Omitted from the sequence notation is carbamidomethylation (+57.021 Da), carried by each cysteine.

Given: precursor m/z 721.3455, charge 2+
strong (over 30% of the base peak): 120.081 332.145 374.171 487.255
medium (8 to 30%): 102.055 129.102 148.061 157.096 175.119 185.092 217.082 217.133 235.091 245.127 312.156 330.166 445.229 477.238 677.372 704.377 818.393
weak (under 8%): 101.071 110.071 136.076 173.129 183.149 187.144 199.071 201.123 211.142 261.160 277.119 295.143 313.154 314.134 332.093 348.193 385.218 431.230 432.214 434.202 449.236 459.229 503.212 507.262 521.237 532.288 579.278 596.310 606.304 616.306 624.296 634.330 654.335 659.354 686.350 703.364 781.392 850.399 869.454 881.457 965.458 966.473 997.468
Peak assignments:
  102.06 a1
  120.08 imm. F
  148.06 y1
  157.10 int PS-CO
  173.13 int SL-CO
  183.15 int LP-CO
  185.09 int PS
  199.07 b2-H2O
  201.12 int SL
  211.14 int LP
  217.08 b2
  217.13 int FP-CO
  235.09 y2
  245.13 int FP
  261.16 int LF
  277.12 int FE
  295.14 int FF
  312.16 b3-H2O
  314.13 y3-H2O
  330.17 b3
  332.15 y3
  348.19 int SLF
  374.17 int PFE
  445.23 y4
  449.24 a4
  459.23 b4-H2O
  477.24 b4
  487.26 int PFEL
  521.24 int FPFE
  818.39 y7
  965.46 y8
  997.47 b8
Putative peptide: ESLFFPFELPSE
Reliability: very high
Theoretical neutral mass: 1440.6813 Da
Matched intensity: 68%
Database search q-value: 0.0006
Neutral mass: 1440.676 Da
Specificity: one end was not made by the enzyme
Order not fixed by the main ion series: E1-S2, P6-E8

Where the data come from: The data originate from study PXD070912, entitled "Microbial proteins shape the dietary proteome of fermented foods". Digested with trypsin. Fragmentation: HCD; instrument: Orbitrap Exploris 480.